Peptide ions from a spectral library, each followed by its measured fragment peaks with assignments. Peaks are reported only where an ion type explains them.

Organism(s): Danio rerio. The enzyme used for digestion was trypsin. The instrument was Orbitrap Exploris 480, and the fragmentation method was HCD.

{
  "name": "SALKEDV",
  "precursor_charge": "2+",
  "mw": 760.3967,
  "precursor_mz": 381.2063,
  "peaks": [[118.086,148,"y1"],[131.082,1000,"a2"],[141.067,25,"b2-H2O"],[159.077,320,"b2"],[242.187,151,"int. LK"],[245.077,72,"int. ED"],[344.146,26,"y3-H2O"],[373.172,40,"int. KED"],[472.240,39,"y4-H2O"],[486.255,91,"int. LKED"],[490.251,237,"y4"],[603.335,349,"y5"],[644.326,79,"b6"],[674.369,64,"y6"]]
}
Conf.: 0.85
Other possibilities: SALKDEV (confidence 0.10)